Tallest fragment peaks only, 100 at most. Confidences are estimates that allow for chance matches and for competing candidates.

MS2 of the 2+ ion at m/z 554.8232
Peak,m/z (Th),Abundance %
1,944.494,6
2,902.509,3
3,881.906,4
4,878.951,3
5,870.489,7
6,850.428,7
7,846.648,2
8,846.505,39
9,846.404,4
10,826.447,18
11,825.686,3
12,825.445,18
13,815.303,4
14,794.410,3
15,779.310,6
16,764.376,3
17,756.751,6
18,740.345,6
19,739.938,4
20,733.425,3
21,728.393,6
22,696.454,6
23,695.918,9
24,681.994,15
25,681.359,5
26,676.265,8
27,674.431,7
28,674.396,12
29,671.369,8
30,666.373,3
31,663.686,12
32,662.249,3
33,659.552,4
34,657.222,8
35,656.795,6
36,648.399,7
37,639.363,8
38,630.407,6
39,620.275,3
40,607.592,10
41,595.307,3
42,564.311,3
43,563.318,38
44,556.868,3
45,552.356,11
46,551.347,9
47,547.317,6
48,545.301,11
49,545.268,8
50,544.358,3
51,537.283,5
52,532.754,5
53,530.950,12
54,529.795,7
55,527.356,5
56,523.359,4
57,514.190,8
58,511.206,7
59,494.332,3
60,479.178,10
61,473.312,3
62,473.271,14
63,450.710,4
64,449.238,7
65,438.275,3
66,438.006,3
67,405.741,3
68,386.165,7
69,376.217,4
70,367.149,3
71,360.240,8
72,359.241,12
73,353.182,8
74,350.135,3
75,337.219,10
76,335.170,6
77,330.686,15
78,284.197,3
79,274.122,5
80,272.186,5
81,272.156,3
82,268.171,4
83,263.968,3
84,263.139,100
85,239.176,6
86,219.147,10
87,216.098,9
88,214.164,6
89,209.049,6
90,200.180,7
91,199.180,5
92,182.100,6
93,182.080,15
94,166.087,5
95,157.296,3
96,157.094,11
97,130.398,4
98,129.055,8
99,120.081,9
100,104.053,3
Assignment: LGIPGPTPLPF
Chance of being right: 99%
Mods: none
Formula: C55H85N11O13
Calculated mass: 1107.6328 Da
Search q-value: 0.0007
Measured neutral mass: 1107.632 Da
Termini: one end was not made by the enzyme
Order not shown by the fragments: L1-I3, P6-T7
Peak labels:
m/z 263.139: y2
m/z 846.505: b9
m/z 563.318: int PGPTPL
m/z 826.447: y8 M+1
m/z 825.445: y8
m/z 473.271: y4
m/z 120.081: Imm-F
m/z 671.369: y6
m/z 353.182: int PGPT
m/z 728.393: y7
m/z 166.087: y1
m/z 376.217: y3
m/z 733.425: b8
m/z 438.275: b5
m/z 284.197: b3

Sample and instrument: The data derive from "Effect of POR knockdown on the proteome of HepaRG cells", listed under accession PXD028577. The sample comes from Homo sapiens. Sample conditions: strain: HepaRG; material: differentiated HepaRG cells; genotype: vector control. Proteins were proteolysed with trypsin. The mass spectrometer used for acquisition was 6550 iFunnel Q-TOF LC/MS.